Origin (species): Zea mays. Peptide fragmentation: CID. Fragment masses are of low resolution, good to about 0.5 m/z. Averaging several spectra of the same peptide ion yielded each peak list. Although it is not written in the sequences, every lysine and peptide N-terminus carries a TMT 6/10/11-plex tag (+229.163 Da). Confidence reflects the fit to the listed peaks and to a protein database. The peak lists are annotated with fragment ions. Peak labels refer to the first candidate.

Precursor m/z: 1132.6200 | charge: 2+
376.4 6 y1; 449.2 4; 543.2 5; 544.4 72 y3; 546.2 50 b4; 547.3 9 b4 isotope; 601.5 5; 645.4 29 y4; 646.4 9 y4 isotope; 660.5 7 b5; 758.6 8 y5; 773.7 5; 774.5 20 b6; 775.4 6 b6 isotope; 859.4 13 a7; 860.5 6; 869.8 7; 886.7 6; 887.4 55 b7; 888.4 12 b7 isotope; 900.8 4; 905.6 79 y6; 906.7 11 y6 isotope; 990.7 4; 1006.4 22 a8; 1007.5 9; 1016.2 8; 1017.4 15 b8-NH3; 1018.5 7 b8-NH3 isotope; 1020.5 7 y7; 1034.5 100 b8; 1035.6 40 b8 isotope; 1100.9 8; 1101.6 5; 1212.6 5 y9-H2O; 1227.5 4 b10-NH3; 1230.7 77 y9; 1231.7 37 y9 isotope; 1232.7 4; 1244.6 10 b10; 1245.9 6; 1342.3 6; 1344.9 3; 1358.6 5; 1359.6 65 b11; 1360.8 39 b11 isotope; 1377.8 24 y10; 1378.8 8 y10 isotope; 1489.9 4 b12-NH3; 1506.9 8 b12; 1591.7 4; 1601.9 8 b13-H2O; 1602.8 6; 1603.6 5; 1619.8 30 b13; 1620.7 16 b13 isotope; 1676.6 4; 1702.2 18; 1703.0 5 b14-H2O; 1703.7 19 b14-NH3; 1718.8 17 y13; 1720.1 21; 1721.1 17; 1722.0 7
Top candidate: SGGDNNLFPLDFITPAK
Reliability: near certain
Alternative assignments: none
PTMs: only the fixed ones; Elemental formula: C98[13C]8H164N22[15N]2O30; Bond coverage: 11 of 16